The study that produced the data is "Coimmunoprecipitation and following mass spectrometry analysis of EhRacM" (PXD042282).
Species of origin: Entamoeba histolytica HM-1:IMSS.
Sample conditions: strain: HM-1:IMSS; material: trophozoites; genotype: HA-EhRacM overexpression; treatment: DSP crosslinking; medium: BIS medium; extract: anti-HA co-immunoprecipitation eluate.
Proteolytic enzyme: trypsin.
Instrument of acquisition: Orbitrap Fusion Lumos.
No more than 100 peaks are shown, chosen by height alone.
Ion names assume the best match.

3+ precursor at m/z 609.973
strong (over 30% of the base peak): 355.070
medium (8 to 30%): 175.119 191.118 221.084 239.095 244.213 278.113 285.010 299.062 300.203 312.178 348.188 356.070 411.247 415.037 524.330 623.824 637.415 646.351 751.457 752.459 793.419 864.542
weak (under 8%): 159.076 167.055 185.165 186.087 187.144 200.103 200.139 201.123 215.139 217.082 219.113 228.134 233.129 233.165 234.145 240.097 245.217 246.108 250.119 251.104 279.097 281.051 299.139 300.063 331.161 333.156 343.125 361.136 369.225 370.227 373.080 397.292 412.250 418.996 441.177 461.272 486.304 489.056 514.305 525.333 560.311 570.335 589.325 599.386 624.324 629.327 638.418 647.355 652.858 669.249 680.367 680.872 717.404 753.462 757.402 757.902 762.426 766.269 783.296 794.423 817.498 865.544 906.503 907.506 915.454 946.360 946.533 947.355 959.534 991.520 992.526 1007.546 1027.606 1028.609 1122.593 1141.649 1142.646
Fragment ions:
mz,ion
175.119,y1 +R
312.178,y2 +H
411.247,y3 +V
524.330,y4 +L
637.415,y5 +L
751.457,y6 +N
864.542,y7 +L
1027.606,y8 +Y
514.305,y8++
1141.649,y9 +N
652.858,y10++ +Y
246.108,b3 +SGT
361.136,b4 +D
343.125,b4-H2O
669.249,b6-H2O
783.296,b7-H2O
946.360,b8-H2O
441.177,internal YYN
412.250,y3 M+1
525.333,y4 M+1
638.418,y5 M+1
752.459,y6 M+1
753.462,y6 M+2
865.544,y7 M+1
947.355,b8-H2O M+1
1028.609,y8 M+1
1142.646,y9 M+1
Best match: SGTDYYNYLNLLVHR
ID confidence: 99%
PTMs: none
Molecular formula: C83H122N22O25
Calculated mass: 1826.8951 Da
Matched intensity: 28%
Protein's organism: Entamoeba histolytica
Residues the ladder does not order: S1-T3